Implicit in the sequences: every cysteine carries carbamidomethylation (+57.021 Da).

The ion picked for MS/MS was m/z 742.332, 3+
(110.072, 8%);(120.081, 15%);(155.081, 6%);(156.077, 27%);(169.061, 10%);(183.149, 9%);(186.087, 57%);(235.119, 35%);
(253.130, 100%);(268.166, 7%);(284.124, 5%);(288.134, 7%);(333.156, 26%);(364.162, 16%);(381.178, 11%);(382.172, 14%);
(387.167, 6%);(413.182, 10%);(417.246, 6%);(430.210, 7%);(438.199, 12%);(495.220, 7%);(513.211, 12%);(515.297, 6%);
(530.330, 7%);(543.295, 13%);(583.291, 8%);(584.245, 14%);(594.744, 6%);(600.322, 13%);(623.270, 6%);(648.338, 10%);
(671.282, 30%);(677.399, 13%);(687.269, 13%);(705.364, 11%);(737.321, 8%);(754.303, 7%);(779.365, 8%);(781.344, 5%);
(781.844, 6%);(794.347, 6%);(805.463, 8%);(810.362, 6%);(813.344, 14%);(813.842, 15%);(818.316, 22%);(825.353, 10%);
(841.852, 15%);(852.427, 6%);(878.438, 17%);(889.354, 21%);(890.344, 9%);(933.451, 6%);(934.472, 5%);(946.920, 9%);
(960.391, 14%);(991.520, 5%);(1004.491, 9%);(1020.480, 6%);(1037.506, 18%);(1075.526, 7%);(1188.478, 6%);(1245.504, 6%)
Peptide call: ANFPLGPGPEGPMAAM(ox)SAMEPH
Assignment confidence: 0.99
Other possibilities: nothing close
Calculated mass: 2223.9751 Da; Backbone bonds with an ion: 16 of 21; Protein: Single-stranded DNA-binding protein 4 (SSBP4, Q9BWG4); Species: Homo sapiens
Ions assigned: 156.077 is y1+, 253.130 is y2+, 382.172 is y3+, 513.211 is y4+, 584.245 is y5+, 671.282 is y6+, 818.316 is y7+, 889.354 is y8+, 960.391 is y9+, 1188.478 is y11+, 594.744 is y11++, 1245.504 is y12+, 813.344 is y16++, 841.852 is y17++, 946.920 is y19++, 186.087 is b2+, 333.156 is b3+, 430.210 is b4+, 543.295 is b5+, 1037.506 is b11+, 235.119 is y2-H2O+, 364.162 is y3-H2O+, 825.353 is y8-CH4SO+, 781.344 is y16-CH4SO++, 169.061 is b2-NH3+, 413.182 is b4-NH3+, 583.291 is b6-NH3+, 1020.480 is b11-NH3+, 515.297 is a5+, 155.081 is int(GP), 268.166 is int(PLG), 284.124 is int(GPE), 381.178 is int(PGPE), 438.199 is int(PGPEG), 110.072 is H immonium, 120.081 is F immonium, 781.844 is y16-CH4SO++ iso1, 813.842 is y16++ iso1

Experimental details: organism=Homo sapiens. The peptide ions were fragmented by HCD.